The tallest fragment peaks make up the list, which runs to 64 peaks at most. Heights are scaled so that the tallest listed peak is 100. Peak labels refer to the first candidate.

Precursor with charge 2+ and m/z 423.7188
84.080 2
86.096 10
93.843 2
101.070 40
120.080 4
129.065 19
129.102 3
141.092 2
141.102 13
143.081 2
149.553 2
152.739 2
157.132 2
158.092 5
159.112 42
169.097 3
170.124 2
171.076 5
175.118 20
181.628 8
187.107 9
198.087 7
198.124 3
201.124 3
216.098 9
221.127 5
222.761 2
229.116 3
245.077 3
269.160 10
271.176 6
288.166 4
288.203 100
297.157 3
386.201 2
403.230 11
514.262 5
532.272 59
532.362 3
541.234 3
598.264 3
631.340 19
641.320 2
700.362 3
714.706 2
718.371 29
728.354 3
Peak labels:
| m/z | ion |
|---|---|
| 175.118 | y1 |
| 288.203 | y2 |
| 403.230 | y3 |
| 532.272 | y4 |
| 631.340 | y5 |
| 718.371 | y6 |
| 129.065 | b2 |
| 216.098 | b3 |
| 158.092 | y1-NH3 |
| 271.176 | y2-NH3 |
| 386.201 | y3-NH3 |
| 514.262 | y4-H2O |
| 700.362 | y6-H2O |
| 198.087 | b3-H2O |
| 297.157 | b4-H2O |
| 101.070 | a2 |
| 159.112 | internal SV-CO |
| 169.097 | internal SV-H2O |
| 187.107 | internal SV |
| 201.124 | internal VE-CO |
| 229.116 | internal VE |
| 245.077 | internal ED |
| 86.096 | immonium L/I |
Leading candidate: GASVEDLR
Certainty: 99%
PTMs: none; Molecular formula: C34H59N11O14; Monoisotopic mass: 845.4243 Da; Precursor error: -1.5 ppm; Explained intensity: 82%; Neutral mass: 845.423 Da

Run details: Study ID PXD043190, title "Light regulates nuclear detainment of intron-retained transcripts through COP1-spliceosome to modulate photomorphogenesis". Organism(s): Arabidopsis thaliana. The digestion used trypsin. MS2 spectra: HCD, acquired on Orbitrap Fusion.